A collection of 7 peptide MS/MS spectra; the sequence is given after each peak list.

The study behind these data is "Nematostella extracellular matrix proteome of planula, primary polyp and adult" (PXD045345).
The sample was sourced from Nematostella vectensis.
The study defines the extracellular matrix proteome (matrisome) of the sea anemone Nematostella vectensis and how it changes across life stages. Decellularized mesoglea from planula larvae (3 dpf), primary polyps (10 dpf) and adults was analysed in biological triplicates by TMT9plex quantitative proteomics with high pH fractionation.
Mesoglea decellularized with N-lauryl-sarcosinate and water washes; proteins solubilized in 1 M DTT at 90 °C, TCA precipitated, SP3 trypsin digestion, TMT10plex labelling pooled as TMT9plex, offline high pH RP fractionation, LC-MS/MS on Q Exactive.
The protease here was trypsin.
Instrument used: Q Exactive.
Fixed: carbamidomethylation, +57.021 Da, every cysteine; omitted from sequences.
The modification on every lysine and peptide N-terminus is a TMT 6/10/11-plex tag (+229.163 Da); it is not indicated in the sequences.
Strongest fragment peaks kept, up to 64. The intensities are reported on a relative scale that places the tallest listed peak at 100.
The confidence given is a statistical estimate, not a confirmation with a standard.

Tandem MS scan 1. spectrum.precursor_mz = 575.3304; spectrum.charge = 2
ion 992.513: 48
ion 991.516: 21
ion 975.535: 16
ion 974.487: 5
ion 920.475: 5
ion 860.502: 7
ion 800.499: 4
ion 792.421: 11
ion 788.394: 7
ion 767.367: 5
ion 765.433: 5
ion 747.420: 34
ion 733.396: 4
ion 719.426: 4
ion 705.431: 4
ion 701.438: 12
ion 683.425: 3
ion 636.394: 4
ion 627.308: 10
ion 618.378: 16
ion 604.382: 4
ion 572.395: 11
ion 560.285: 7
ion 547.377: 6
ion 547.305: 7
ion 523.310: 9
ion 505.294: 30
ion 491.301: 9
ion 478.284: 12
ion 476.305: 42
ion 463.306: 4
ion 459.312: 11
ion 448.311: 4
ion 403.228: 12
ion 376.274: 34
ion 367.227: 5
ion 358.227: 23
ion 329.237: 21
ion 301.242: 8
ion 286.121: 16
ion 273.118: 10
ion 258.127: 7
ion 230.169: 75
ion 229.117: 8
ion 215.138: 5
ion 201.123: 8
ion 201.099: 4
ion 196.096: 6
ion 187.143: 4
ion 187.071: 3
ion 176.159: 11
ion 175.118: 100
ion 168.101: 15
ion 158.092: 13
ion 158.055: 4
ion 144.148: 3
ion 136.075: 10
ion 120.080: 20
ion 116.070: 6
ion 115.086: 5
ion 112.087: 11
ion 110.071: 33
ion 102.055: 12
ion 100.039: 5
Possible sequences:
1) QFIELDR - 0.90
Peak annotations:
imm E	102.055
imm R-17	112.087
imm F	120.080
y1-17	158.092
y1	175.118
cleaved tag	230.169
y4-17^2+	258.127
y2-17	273.118
b1	358.227
y3	403.228
b2	505.294
b3	618.378
a4	719.426
b4	747.420
y6	792.421
b5	860.502
b6	975.535

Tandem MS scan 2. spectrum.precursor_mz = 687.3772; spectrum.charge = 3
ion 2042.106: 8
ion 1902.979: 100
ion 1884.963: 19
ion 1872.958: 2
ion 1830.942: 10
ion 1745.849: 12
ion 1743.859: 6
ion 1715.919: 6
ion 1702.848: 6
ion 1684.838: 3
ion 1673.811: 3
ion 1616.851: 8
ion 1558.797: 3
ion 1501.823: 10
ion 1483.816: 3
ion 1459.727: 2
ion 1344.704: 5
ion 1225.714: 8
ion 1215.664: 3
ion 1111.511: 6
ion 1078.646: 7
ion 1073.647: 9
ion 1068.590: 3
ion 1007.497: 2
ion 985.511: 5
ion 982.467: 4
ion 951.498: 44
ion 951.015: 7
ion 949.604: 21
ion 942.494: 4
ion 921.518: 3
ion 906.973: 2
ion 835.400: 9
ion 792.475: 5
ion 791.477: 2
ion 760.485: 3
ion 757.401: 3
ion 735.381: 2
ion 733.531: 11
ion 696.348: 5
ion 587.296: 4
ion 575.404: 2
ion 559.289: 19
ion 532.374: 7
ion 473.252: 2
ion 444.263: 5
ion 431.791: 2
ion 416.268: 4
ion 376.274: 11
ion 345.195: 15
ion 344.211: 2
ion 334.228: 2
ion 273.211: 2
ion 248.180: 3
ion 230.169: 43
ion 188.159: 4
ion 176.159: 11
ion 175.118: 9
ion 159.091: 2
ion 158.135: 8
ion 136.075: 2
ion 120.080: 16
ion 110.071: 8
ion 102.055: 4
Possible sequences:
1) DVDEFFESEKK - 0.99
Peak annotations:
imm E	102.055
imm F	120.080
cleaved tag	230.169
b1	345.195
y1	376.274
a2	416.268
y3^2+	431.791
b2	444.263
b3	559.289
y2	733.531
b5	835.400
y4	949.604
b6	982.467
y5	1078.646
b7	1111.511
y6	1225.714
y8-18	1483.816
y8	1501.823
y9	1616.851
b10	1684.838
y10	1715.919

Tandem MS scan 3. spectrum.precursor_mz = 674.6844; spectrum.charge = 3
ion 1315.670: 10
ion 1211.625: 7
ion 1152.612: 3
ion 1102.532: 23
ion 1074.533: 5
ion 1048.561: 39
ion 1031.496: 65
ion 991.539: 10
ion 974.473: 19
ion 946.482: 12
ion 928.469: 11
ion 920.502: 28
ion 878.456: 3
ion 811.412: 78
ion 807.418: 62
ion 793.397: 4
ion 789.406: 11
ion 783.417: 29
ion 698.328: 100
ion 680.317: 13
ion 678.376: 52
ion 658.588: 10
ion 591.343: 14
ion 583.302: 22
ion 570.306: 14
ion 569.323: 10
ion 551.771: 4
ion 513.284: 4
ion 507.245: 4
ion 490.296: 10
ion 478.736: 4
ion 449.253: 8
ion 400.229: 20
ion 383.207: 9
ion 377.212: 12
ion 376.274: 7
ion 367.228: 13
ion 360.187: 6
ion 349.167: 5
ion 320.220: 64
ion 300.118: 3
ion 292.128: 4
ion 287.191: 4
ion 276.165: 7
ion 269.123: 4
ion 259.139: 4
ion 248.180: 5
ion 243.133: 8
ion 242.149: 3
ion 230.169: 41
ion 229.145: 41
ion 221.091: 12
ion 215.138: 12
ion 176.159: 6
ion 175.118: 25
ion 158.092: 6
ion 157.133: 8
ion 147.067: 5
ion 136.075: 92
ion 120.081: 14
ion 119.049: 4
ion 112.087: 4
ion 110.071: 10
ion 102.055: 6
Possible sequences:
1) HTDDLYGAIESTLTTR - 0.99
Peak annotations:
imm E	102.055
imm H	110.071
imm R-17	112.087
imm Y	136.075
y1-17	158.092
y1	175.118
internal TL	215.138
internal YG	221.091
cleaved tag	230.169
internal GAI	242.149
internal IE	243.133
y2-17	259.139
y2	276.165
internal YGA	292.128
y3-17	360.187
b1	367.228
y3	377.212
b6-18^2+	478.736
y4	490.296
b7-18^2+	507.245
b8^2+	551.771
b3	583.302
y5	591.343
y6	678.376
b4-18	680.317
b4	698.328
a5	783.417
y7-18	789.406
b5-18	793.397
y7	807.418
b5	811.412
y8	920.502
a6	946.482
b6	974.473
y9	991.539
b7	1031.496
y10	1048.561
a8	1074.533
b8	1102.532
y11	1211.625

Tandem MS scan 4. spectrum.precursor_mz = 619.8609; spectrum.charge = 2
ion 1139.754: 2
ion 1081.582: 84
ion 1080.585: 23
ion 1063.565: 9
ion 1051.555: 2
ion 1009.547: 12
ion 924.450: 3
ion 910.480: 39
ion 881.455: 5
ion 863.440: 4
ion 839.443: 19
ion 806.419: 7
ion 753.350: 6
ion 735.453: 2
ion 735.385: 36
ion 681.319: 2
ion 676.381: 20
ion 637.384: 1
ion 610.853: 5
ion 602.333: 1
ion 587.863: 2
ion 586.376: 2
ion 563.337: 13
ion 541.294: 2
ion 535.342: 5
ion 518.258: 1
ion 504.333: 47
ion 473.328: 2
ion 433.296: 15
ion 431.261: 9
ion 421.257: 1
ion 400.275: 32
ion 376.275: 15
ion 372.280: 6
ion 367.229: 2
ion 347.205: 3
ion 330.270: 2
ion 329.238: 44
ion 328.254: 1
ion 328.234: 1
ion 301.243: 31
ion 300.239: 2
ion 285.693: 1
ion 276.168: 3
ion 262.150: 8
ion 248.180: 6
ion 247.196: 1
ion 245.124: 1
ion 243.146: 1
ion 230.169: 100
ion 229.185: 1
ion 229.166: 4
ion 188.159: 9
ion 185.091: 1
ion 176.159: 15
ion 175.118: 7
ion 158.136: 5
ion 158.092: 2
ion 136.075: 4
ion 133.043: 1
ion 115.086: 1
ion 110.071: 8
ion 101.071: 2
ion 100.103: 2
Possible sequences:
1) VAYGDAGK - 0.99
Peak annotations:
imm Y	136.075
cleaved tag	230.169
a1	301.243
b1	329.238
a2	372.280
y1	376.275
b2	400.275
y2	433.296
y3	504.333
a3	535.342
b3	563.337
y4-17	602.333
precursor-18^2+	610.853
y5	676.381
b5	735.385
b6	806.419
y6	839.443
b7	863.440
y7	910.480

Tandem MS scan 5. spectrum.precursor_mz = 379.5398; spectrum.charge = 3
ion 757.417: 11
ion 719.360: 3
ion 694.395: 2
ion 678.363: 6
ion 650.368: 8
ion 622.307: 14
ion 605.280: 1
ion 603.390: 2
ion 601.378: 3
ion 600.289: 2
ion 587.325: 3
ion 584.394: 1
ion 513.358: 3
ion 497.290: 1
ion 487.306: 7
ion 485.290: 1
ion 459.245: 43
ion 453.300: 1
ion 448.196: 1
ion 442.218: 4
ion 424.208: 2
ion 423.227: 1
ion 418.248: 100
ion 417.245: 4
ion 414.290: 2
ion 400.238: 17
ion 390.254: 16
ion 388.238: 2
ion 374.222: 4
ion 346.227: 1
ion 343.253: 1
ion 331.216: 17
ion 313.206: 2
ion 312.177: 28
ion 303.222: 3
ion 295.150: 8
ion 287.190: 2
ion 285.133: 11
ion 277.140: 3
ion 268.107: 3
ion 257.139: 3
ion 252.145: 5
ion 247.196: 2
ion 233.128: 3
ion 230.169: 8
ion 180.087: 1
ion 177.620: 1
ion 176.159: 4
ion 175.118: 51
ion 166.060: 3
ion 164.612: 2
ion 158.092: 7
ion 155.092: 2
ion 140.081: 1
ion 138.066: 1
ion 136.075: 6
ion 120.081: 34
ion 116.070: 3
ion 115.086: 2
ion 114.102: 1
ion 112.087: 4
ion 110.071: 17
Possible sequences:
1) TSPYFHR - 0.99
Peak annotations:
imm H	110.071
imm R-17	112.087
imm F	120.081
imm Y	136.075
y1-17	158.092
y1	175.118
cleaved tag	230.169
internal FH-28	257.139
internal FH	285.133
y2-17	295.150
a1	303.222
y2	312.177
b1	331.216
a2	390.254
b2-18	400.238
b2	418.248
y3-17	442.218
internal YFH	448.196
y3	459.245
a3	487.306
b3-18	497.290
y4-17	605.280
y4	622.307
a4	650.368
b4	678.363
y5	719.360

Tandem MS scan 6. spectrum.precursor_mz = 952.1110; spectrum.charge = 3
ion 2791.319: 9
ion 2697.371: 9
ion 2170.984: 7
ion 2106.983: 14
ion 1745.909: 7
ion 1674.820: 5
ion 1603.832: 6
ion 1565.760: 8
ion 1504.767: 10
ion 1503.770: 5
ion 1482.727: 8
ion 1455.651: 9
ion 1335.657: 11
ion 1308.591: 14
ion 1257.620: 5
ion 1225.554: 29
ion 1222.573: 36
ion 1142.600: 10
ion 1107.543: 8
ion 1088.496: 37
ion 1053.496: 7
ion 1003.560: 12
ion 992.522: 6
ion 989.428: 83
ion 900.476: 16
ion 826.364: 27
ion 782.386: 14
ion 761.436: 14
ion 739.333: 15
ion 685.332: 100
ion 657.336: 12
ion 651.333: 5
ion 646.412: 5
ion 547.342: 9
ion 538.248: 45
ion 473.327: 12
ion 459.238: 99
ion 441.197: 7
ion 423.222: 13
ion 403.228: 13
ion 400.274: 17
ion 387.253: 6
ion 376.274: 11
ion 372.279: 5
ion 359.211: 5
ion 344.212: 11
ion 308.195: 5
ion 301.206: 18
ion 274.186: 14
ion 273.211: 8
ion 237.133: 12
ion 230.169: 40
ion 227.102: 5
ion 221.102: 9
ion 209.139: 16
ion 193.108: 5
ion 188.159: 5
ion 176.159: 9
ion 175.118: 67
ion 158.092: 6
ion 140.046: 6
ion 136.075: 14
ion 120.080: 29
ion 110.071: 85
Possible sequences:
1) NDPEPPLDDLFM(ox)HVYSGGTYADR - 0.99
Peak annotations:
imm H	110.071
imm F	120.080
imm Y	136.075
y1-17	158.092
y1	175.118
internal HV-28	209.139
internal PE	227.102
cleaved tag	230.169
internal HV	237.133
internal PPL	308.195
b1	344.212
internal PPLD	423.222
internal PLDD	441.197
b2	459.238
internal PPLDD	538.248
internal PPLDDL	651.333
a4	657.336
b4	685.332
y7	739.333
b5	782.386
y8	826.364
y9	989.428
b7	992.522
y10	1088.496
b8	1107.543
b9	1222.573
y11	1225.554
y12-64	1308.591
b10	1335.657
y13-64	1455.651
b11	1482.727
b12-64	1565.760

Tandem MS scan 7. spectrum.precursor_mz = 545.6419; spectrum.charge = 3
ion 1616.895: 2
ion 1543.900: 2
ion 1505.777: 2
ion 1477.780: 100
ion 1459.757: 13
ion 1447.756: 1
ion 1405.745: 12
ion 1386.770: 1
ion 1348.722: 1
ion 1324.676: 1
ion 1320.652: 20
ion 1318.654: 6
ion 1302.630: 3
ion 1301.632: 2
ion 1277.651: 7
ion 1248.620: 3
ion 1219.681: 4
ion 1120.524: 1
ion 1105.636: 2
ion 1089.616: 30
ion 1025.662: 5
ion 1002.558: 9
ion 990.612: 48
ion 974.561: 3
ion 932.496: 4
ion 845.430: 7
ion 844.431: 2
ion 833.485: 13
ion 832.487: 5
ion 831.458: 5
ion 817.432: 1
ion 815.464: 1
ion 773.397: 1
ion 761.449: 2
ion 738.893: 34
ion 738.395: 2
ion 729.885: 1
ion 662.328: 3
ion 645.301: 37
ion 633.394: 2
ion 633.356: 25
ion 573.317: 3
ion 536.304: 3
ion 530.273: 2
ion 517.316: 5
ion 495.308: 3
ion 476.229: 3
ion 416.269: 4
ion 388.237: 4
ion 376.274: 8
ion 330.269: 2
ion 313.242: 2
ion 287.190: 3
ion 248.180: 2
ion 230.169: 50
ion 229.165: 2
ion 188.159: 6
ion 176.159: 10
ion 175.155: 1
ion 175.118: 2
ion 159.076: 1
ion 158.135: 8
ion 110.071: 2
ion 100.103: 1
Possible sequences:
1) GENDKPCK - 0.99
Peak annotations:
cleaved tag	230.169
b1	287.190
y1	376.274
a2	388.237
b3	530.273
y2	536.304
y3	633.356
b4	645.301
a5	974.561
y4	990.612
b5	1002.558
y5	1105.636
y6	1219.681
y7	1348.722